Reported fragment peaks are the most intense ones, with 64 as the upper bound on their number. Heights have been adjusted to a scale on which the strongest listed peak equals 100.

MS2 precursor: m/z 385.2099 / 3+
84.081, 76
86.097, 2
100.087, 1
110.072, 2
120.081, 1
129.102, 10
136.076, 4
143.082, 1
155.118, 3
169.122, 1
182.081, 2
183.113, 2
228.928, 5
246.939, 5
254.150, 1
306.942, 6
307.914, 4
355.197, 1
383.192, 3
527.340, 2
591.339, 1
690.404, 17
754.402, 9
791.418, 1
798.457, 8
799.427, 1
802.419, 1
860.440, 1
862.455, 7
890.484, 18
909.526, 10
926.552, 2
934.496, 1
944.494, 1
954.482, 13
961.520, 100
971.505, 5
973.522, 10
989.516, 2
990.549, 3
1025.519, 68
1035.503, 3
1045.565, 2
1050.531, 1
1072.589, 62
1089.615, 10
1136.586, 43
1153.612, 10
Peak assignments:
mz,ion
182.081,y1+ +Y
754.402,y5+
954.482,y7+ +AE
1025.519,y8+ +A
690.404,y5-CH4SO+
890.484,y7-CH4SO+
961.520,y8-CH4SO+
183.113,b2-NH3+
254.150,b3-NH3+
383.192,b4-NH3+
1153.612,precursor+
84.081,immonium K-NH3
86.097,immonium L/I
136.076,immonium Y
Putative IDs:
1) KAAEM(+15.99)RRIY (99%)
Matched intensity: 60%
Cleavages seen: 4 of 8
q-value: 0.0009
Precursor neutral mass: 1152.608 Da
Stretches of unproven order: A3-E4, M5-I8

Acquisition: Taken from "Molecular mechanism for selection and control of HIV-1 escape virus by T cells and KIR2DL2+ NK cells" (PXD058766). The study covers Homo sapiens and Human immunodeficiency virus 1. Recorded for this sample: strain: CD4.221-C*12:02; material: B lymphoblastoid cells; treatment: HIV-1 NL4-3 PolV472A infection; genotype: virus Pol V472A mutant; time: 3 days post infection; extract: HLA class I peptides (W6/32 immunoprecipitation); fraction: even fraction pool. Which protease was used? None; the peptides were measured undigested. Measured on Q Exactive HF.